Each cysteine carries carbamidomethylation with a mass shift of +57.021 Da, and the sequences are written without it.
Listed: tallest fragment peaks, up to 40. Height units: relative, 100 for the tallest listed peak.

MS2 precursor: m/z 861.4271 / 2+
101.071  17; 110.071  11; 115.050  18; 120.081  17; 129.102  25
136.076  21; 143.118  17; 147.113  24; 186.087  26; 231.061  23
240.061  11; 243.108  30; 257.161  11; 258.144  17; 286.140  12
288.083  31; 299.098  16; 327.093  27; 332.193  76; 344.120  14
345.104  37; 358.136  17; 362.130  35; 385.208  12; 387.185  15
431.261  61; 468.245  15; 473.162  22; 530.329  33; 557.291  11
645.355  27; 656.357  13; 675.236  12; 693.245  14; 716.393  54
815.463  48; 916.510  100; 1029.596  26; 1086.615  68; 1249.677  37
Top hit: DDGGQYGITVAN[Deamidated]VVGQK, probability 99%
Molecular formula: C73H116N20O28; Error: +7.5 ppm; Intensity explained: 86%; Source protein: Titin (TTN, Q8WZ42); Residues: 24222-24238; Order not fixed by the main ion series: G15-Q16
Peak assignments:
y1: 147.113
y3: 332.193
y4: 431.261
y5: 530.329
y6: 645.355
y7: 716.393
y8: 815.463
y9: 916.510
y10: 1029.596
y11: 1086.615
y12: 1249.677
b2: 231.061
b3: 288.083
b4: 345.104
b5: 473.162
b7: 693.245
y1-H2O: 129.102
y2-H2O: 257.161
y2-NH3: 258.144
b4-H2O: 327.093
b7-H2O: 675.236
int(GG): 115.050
int(GQ): 186.087
int(GGQ): 243.108
int(VAN[Deamidated]): 286.140
int(DGGQ): 358.136
int(VAN[Deamidated]V): 385.208
int(TVAN[Deamidated]): 387.185
immonium Q: 101.071
immonium Y: 136.076

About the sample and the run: Organism(s): Homo sapiens. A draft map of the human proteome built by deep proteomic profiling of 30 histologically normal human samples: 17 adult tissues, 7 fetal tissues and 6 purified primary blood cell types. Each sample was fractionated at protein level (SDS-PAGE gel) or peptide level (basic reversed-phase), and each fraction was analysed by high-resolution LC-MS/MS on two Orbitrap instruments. Cleavage enzyme: trypsin. Ion dissociation was performed by HCD.